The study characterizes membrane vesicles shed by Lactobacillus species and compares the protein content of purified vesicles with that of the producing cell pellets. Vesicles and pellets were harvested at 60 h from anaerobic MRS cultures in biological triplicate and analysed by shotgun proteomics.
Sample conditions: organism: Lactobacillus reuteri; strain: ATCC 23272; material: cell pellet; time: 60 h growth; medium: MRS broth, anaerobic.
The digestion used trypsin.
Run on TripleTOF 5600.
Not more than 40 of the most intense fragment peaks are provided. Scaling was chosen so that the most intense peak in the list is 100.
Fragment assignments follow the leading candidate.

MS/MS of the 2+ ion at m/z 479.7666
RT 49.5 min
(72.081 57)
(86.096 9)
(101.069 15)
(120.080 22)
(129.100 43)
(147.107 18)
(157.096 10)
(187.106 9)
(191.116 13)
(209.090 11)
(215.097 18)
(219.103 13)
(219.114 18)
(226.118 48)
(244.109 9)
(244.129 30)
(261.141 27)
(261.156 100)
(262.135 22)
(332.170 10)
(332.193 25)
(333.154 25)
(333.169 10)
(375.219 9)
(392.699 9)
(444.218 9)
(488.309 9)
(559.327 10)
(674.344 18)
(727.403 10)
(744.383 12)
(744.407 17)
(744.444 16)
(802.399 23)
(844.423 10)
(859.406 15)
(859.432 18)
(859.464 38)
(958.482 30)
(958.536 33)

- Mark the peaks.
  147.107: y1; 262.135: y2; 375.219: y3; 488.309: y4; 744.407: y6; 859.464: y7; 215.097: b2; 129.100: y1-H2O; 244.129: y2-H2O; 727.403: y6-NH3; 187.106: a2; 72.081: Imm-V; 86.096: Imm-L/I; 101.069: Imm-Q

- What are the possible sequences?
  VDQQLLDK, confident

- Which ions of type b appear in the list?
  b2.

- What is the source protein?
  Bacterial microcompartment shell protein PduB (pduB, A5VMB3, Limosilactobacillus reuteri), residues 31 to 38.